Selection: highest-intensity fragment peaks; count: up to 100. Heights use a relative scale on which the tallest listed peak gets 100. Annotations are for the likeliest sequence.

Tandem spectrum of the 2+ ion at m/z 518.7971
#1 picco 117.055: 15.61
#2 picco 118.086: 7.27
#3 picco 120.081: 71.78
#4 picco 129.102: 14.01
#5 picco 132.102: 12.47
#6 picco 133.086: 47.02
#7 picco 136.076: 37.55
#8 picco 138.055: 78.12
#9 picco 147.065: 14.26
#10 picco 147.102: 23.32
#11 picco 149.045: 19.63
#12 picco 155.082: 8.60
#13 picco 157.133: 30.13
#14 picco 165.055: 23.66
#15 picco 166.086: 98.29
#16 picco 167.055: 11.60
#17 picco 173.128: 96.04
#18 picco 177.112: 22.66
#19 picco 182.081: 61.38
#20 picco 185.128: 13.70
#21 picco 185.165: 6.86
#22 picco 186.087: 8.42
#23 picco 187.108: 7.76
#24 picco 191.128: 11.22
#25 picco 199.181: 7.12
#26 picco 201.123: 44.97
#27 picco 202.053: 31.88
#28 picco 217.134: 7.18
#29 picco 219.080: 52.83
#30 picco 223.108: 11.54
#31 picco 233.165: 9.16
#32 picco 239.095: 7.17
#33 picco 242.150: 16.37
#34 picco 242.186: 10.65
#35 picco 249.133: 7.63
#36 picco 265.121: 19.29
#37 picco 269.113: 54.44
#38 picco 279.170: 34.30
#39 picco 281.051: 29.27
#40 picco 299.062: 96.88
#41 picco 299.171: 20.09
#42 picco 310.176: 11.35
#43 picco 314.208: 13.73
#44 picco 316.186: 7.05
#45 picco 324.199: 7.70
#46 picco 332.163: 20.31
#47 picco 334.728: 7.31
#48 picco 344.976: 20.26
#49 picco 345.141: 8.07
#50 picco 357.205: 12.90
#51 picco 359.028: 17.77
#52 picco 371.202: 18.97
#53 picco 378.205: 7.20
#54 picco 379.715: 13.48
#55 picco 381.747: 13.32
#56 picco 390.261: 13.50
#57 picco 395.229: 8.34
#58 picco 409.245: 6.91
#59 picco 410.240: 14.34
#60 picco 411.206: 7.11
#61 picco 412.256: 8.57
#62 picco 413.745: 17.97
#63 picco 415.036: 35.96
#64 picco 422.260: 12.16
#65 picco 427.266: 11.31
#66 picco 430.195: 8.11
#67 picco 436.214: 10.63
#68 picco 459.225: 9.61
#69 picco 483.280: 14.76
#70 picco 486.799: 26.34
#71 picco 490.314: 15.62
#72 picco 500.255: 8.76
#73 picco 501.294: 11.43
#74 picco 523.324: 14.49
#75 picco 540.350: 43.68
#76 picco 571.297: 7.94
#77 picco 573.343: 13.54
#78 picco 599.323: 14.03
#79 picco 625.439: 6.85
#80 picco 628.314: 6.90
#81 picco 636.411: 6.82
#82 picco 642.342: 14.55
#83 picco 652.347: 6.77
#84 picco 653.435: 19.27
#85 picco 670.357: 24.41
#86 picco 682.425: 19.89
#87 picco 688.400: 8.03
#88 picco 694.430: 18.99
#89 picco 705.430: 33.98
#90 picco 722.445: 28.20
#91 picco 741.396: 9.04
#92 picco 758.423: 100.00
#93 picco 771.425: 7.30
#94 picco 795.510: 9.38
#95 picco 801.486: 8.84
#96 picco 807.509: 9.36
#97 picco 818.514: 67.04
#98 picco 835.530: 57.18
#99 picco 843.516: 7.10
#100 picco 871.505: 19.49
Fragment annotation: 166.086 y1+ +F, 279.170 y2+ +L, 705.430 y6+, 818.514 y7+ +I, 483.280 y8++ +M[Oxidation], 219.080 b2+ +AM[Oxidation], 332.163 b3+ +I, 573.343 b5+ +KI, 758.423 b7+ +GQ, 379.715 b7++, 871.505 b8+ +L, 688.400 y6-NH3+, 801.486 y7-NH3+, 155.082 b2-CH4SO+, 694.430 b7-CH4SO+, 741.396 b7-NH3+, 371.202 b7-NH3++, 807.509 b8-CH4SO+, 843.516 a8+, 486.799 prec-CH4SO++, 299.171 internal-IGQ, 412.256 internal-IGQL, 427.266 internal-KIGQ, 120.081 immonium F
Proposed peptide: AM[Oxidation]IKIGQLF (confidence 99%)
Modified residues: oxidation on M2; Theoretical neutral mass: 1035.5787 Da; Precursor error: +0.9 ppm; Explained intensity: 32%; Bonds covered: 6 of 8; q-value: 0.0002; Source protein: Platelet glycoprotein V (GP5, P40197); Organism: Homo sapiens; Measured neutral mass: 1035.580 Da

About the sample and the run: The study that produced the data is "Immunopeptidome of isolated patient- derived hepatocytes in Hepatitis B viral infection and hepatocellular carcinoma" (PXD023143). The sample material stems from Homo sapiens. Sample details: extract: HLA-I bound peptides (immunoprecipitation). No protease was used to prepare these peptides. Measured on Orbitrap Fusion Lumos (HCD).